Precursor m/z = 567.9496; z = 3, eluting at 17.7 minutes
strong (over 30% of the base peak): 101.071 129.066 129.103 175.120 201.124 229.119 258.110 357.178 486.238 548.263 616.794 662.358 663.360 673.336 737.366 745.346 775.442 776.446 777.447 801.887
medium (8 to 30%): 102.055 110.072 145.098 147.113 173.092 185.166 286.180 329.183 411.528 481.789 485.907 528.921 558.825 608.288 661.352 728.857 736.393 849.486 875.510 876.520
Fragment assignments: y1 = 175.120 | y8^2 = 548.263 | y9^2 = 616.794 | y10^2 = 673.336 | y11^2 = 737.366 | y12^2 = 801.887 | b2 = 229.119 | b3 = 357.178 | y11-NH3^2 = 728.857 | a2 = 201.124 | a3 = 329.183 | int(EQ) = 258.110 | Q immonium = 101.071 | E immonium = 102.055 | H immonium = 110.072
Interpretation: VEQIHFEGMHYRR
Chance of being right: 0.99
Chemical formula: C75H112N24O20S
Mass error: +3.8 ppm
Cleavages seen: 6 of 12
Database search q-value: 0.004
Precursor neutral mass: 1700.827 Da
Specificity: one end was not made by the enzyme

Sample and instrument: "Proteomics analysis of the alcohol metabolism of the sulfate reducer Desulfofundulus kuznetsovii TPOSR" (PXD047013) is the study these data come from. The sample derives from Desulfofundulus sp. TPOSR. Sample conditions: strain: TPOSR (DSM 110707); genome: GCF_011393055.1; material: cells; treatment: lactate (20 mM) as electron donor; time: mid-exponential phase. Peptides were generated by digestion with trypsin. Mass spectrometer Orbitrap Exploris 480, fragmentation HCD.